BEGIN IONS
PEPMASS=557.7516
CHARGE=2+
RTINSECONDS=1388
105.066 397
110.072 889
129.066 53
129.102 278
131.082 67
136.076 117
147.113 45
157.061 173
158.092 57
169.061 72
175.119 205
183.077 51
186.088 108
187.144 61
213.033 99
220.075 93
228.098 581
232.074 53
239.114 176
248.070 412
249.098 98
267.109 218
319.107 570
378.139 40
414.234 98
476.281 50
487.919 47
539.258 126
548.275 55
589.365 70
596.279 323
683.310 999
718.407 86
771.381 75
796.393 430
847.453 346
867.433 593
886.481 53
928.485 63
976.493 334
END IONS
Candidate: SC(+57.02)AISGGYGSR
ID confidence: 99%
Elemental formula: C44H71N15O17S
Matched intensity: 46%
Neutral mass: 1113.489 Da
Cleavage: one end was not made by the enzyme
Stretches of unproven order: S1-C2, G7-S10
Peak identities: 136.076 immonium Y, 158.092 y1-NH3, 175.119 y1, 220.075 a2, 232.074 internal-C(+57.02)A, 248.070 b2, 319.107 b3, 539.258 y5, 596.279 y6, 683.310 y7, 796.393 y8, 867.433 y9

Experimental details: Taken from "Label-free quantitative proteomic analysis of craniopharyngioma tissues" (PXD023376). The sample derives from Homo sapiens. Conditions of this sample: material: tumor tissue; clinical group: papillary craniopharyngioma. Digestion of the proteins employed trypsin. Which instrument and fragmentation? Q Exactive Plus and HCD.